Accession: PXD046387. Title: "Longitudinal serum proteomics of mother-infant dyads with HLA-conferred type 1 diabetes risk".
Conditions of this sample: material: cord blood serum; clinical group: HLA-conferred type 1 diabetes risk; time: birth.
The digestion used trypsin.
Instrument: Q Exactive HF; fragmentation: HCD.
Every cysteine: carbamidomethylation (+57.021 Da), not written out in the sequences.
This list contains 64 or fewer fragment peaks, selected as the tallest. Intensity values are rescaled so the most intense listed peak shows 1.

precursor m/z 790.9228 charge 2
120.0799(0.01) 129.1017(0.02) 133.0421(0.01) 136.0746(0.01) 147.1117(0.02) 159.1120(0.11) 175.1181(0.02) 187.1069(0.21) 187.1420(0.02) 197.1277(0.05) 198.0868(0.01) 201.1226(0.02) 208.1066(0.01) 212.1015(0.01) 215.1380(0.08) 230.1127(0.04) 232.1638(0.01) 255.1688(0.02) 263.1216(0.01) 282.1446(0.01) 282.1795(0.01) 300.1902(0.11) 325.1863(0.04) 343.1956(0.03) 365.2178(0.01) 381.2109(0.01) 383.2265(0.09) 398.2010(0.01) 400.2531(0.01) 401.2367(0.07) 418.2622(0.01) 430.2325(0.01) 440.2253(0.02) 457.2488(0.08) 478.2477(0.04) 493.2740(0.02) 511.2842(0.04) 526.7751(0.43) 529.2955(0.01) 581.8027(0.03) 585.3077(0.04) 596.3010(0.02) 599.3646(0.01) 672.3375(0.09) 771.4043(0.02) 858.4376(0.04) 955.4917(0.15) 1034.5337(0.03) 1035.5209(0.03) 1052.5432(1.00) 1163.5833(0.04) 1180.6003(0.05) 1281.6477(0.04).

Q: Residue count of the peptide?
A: Peptide length = 16 residues.

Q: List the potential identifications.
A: SVLTQPPSVSGAPGQR - very strong, 99%

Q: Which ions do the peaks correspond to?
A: 1052.5432 [y11]; 526.7751 [y11++]; 187.1069 [b2]; 955.4917 [y10]; 159.1120 [a2]; 300.1902 [b3]; 672.3375 [y7]; 383.2265 [b4-H2O]; 457.2488 [y4]; 215.1380 [LT internal]; 401.2367 [b4]; 197.1277 [LT-H2O internal]; 1180.6003 [y12]; 230.1127 [TQ internal]; 858.4376 [y9]; 478.2477 [y10++]; 1281.6477 [y13]; 325.1863 [LTQ-H2O internal]; 1163.5833 [y12-NH3]; 511.2842 [b5-H2O]; 585.3077 [y6]; 343.1956 [LTQ internal]; 1035.5209 [y11-NH3]; 1034.5337 [y11-H2O]; 581.8027 [y12-H2O++]; 187.1420 [LT-CO internal]; 771.4043 [y8]; 440.2253 [y4-NH3]; 175.1181 [y1]; 529.2955 [b5]; 381.2109 [PPSV internal]; 212.1015 [TQ-H2O internal]; 282.1446 [PPS internal]; 282.1795 [b3-H2O]

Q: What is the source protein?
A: Immunoglobulin lambda variable 1-40 (IGLV1-40, P01703), residues 21 to 36; number of other genes with the same peptide: 1.

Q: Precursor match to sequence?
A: m/z calculated: 790.9232. Resulting error: -0.5 ppm.

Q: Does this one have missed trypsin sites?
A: Count: 0.

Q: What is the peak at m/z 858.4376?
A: It is y9 at m/z 858.4376: the last 9 residues (SVSGAPGQR), charge 1+.